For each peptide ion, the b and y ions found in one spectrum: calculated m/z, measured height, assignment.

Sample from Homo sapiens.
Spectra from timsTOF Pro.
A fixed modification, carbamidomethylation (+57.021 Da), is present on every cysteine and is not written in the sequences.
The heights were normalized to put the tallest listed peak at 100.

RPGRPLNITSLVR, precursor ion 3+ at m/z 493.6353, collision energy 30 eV
BEGIN PEAKS
'234.146','36.5' b4++
'254.161','48.0' b2
'274.187','46.6' y2
'311.183','30.3' b3
'339.214','21.3' b6++
'387.271','4.3' y3
'396.235','32.1' b7++
'452.777','41.2' b8++
'458.285','11.2' y8++
'467.284','45.5' b4
'474.303','50.5' y4
'503.301','55.2' b9++
'506.811','22.7' y9++
'546.817','41.2' b10++
'564.336','15.2' b5
'575.351','97.9' y5
'603.359','56.0' b11++
'613.372','28.5' y11++
'652.893','37.9' b12++
'661.899','100.0' y12++
'677.421','27.1' b6
'688.435','27.4' y6
'802.478','15.9' y7
'915.562','15.5' y8
'1012.615','19.9' y9
'1092.627','18.4' b10
END PEAKS

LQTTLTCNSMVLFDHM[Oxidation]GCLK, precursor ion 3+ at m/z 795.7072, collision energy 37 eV
BEGIN PEAKS
'242.150','89.3' b2
'343.198','35.0' b3
'381.175','30.0' y6++
'420.228','43.6' y3
'444.245','32.2' b4
'477.249','49.3' y4
'512.223','65.0' y8++
'557.329','17.1' b5
'568.765','38.6' y9++
'618.299','47.9' y10++
'624.284','87.2' y5
'658.377','17.9' b6
'727.335','24.3' y12++
'761.343','63.6' y6
'784.357','35.7' y13++
'864.372','62.8' y14++
'876.370','38.6' y7
'881.419','15.0' b15++
'914.896','57.1' y15++
'971.438','49.3' y16++
'983.447','34.3' b17++
'1019.483','42.8' b9
'1021.962','7.9' y17++
'1023.439','40.0' y8
'1063.462','53.6' b18++
'1072.486','82.1' y18++
'1136.515','100.0' y19++
'1136.523','30.7' y9
'1235.591','16.4' y10
'1249.592','17.9' b11
'1366.632','17.9' y11
END PEAKS

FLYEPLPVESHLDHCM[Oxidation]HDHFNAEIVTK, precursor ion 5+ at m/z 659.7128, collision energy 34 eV
BEGIN PEAKS
'248.160','94.4' y2
'261.160','31.1' b2
'347.229','49.1' y3
'424.223','64.0' b3
'460.313','42.2' y4
'529.785','32.9' y9++
'553.266','84.5' b4
'587.299','34.2' y10++
'589.356','20.5' y5
'650.318','71.4' b5
'655.828','41.6' y11++
'660.393','41.6' y6
'713.374','26.7' b12++
'763.403','12.4' b6
'774.436','45.3' y7
'809.361','32.3' y13++
'839.417','31.7' b14++
'877.891','45.3' y14++
'921.504','42.8' y8
'935.404','100.0' y15++
'991.946','56.5' y16++
'1058.563','57.8' y9
'1060.475','36.0' y17++
'1061.480','61.5' b17++
'1103.991','33.5' y18++
'1118.993','49.1' b18++
'1168.513','25.5' y19++
'1173.590','13.0' y10
'1218.047','37.9' y20++
'1266.573','41.6' y21++
'1457.684','15.5' y12
END PEAKS

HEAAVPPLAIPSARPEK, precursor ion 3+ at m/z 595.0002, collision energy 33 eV
BEGIN PEAKS
'267.109','9.7' b2
'303.156','19.6' b6++
'344.193','20.6' y6++
'351.682','12.9' b7++
'373.208','22.2' y3
'392.719','39.4' y7++
'409.183','33.9' b4
'443.743','17.4' b9++
'449.261','8.9' y8++
'508.251','100.0' b5
'529.309','9.7' y4
'589.848','16.8' y11++
'600.346','15.4' y5
'605.304','14.1' b6
'638.375','25.2' y12++
'687.378','15.0' y6
'784.431','33.1' y7
'815.441','4.0' b8
'886.478','9.9' b9
'897.515','8.3' y8
'968.552','10.7' y9
'1081.636','8.1' y10
END PEAKS

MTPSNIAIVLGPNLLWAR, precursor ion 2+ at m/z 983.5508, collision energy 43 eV
BEGIN PEAKS
'545.319','34.5' y4
'644.307','57.1' b6
'715.344','11.9' b7
'828.428','13.1' b8
'869.499','14.3' y7
'926.521','34.5' y8
'927.497','100.0' b9
'1039.605','48.8' y9
'1040.581','73.8' b10
'1138.673','73.8' y10
'1251.757','52.4' y11
'1322.794','42.8' y12
END PEAKS

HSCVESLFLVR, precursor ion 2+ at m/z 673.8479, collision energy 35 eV
BEGIN PEAKS
'225.098','47.6' b2
'274.187','57.3' y2
'385.129','61.2' b3
'387.271','48.5' y3
'484.197','21.4' b4
'534.340','70.8' y4
'613.240','47.6' b5
'647.424','25.2' y5
'734.456','10.7' y6
'813.356','33.0' b7
'863.499','10.7' y7
'960.424','63.1' b8
'962.567','69.9' y8
'1122.598','20.4' y9
'1172.577','9.7' b10
'1209.630','100.0' y10
END PEAKS

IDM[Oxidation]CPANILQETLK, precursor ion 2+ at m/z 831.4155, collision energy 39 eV
BEGIN PEAKS
'361.245','45.1' y3
'376.154','69.7' b3
'490.287','100.0' y4
'536.184','88.0' b4
'618.346','21.1' y5
'704.274','25.3' b6
'731.430','60.5' y6
'818.317','18.3' b7
'844.514','9.2' y7
'931.401','7.7' b8
'958.557','32.4' y8
'1029.594','26.8' y9
'1044.485','7.0' b9
'1126.647','41.6' y10
'1286.677','28.9' y11
'1301.586','28.2' b11
END PEAKS

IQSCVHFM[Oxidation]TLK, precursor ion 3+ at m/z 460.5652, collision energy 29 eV
BEGIN PEAKS
'361.245','53.6' y3
'396.707','92.7' y6++
'508.280','86.4' y4
'526.257','78.2' y8++
'569.773','100.0' y9++
'633.802','86.4' y10++
'655.348','55.5' y5
'792.407','44.6' y6
'1138.538','29.1' y9
END PEAKS

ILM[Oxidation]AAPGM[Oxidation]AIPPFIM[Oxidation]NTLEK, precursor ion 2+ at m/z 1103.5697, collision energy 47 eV
BEGIN PEAKS
'374.211','58.9' b3
'445.248','100.0' b4
'490.287','46.7' y4
'516.285','65.6' b5
'604.330','52.2' y5
'613.338','46.7' b6
'670.359','56.7' b7
'751.365','58.9' y6
'817.395','57.8' b8
'864.450','41.1' y7
'888.432','34.4' b9
'1001.516','48.9' b10
'1108.571','48.9' y9
'1205.623','63.3' y10
'1690.854','36.7' y15
END PEAKS

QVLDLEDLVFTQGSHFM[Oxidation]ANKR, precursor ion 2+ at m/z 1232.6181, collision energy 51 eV
BEGIN PEAKS
'341.218','70.8' b3
'417.257','42.7' y3
'456.245','73.0' b4
'488.294','58.4' y4
'569.329','32.6' b5
'635.329','62.9' y5
'698.372','46.1' b6
'813.399','100.0' b7
'926.483','56.2' b8
'1006.489','70.8' y8
'1191.569','36.0' y10
'1273.667','11.2' b11
'1538.753','40.5' y13
'1651.837','13.5' y14
END PEAKS

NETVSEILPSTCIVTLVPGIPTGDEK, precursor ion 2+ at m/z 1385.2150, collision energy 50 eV
BEGIN PEAKS
'345.140','12.7' b3
'391.182','51.9' y3
'646.304','59.5' y6
'660.284','15.2' b6
'759.388','20.9' y7
'773.368','29.7' b7
'816.410','38.0' y8
'886.452','100.0' b8
'913.463','50.6' y9
'983.504','14.6' b9
'1012.531','47.5' y10
'1070.536','41.8' b10
'1226.663','12.7' y12
'1543.767','44.9' b14
'1699.894','6.3' y16
END PEAKS